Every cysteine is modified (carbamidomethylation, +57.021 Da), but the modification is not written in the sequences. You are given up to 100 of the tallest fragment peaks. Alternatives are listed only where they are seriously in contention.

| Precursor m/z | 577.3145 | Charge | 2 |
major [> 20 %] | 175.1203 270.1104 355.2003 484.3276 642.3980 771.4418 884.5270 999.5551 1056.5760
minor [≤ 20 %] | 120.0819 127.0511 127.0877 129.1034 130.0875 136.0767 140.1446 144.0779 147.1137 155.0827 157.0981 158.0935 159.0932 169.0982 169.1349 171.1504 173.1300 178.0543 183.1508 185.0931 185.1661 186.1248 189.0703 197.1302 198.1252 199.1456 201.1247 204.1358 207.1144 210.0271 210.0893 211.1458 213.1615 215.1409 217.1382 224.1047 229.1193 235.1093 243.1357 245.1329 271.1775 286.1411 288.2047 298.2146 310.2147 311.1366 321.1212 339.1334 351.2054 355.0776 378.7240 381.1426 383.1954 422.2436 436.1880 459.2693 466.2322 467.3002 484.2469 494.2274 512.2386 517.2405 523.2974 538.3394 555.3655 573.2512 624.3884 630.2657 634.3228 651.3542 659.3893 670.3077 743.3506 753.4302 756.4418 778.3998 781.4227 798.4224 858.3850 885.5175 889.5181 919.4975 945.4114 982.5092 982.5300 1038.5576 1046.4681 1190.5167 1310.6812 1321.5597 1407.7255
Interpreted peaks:
m/z 175.1203: y1
m/z 288.2047: y2
m/z 484.3276: y4
m/z 555.3655: y5
m/z 642.3980: y6
m/z 771.4418: y7
m/z 884.5270: y8
m/z 999.5551: y9
m/z 1056.5760: y10
m/z 155.0827: b2
m/z 270.1104: b3
m/z 383.1954: b4
m/z 512.2386: b5
m/z 670.3077: b7
m/z 158.0935: y1-NH3
m/z 271.1775: y2-NH3
m/z 467.3002: y4-NH3
m/z 538.3394: y5-NH3
m/z 624.3884: y6-H2O
m/z 753.4302: y7-H2O
m/z 982.5300: y9-NH3
m/z 1038.5576: y10-H2O
m/z 494.2274: b5-H2O
m/z 127.0877: a2
m/z 355.2003: a4
m/z 484.2469: a5
m/z 169.0982: internal AP
m/z 169.1349: internal PV-CO
m/z 185.1661: internal VL-CO
m/z 197.1302: internal PV
m/z 201.1247: internal DL-CO
m/z 213.1615: internal VL
m/z 215.1409: internal LE-CO
m/z 229.1193: internal DL
m/z 243.1357: internal LE
m/z 286.1411: internal GDL
m/z 310.2147: internal PVL
Candidate sequences:
#1 PGDLESAPVLR - highly likely, 90%
Monoisotopic mass: 1152.6139 Da
Mass error: +0.5 ppm
Intensity explained: 70%
Bond coverage: 9 of 10
Precursor neutral mass: 1152.614 Da
Stretches of unproven order: P8-V9

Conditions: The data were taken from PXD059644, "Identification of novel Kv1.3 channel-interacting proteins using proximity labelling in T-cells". Taxonomy: Homo sapiens. Recorded for this sample: strain: Jurkat clone E6-1; material: cells; medium: RPMI-1640 with 10% FBS. Digestion protease: trypsin. The instrument was Q Exactive. Fragment peaks have been charge-reduced to 1+ wherever their charge could be determined.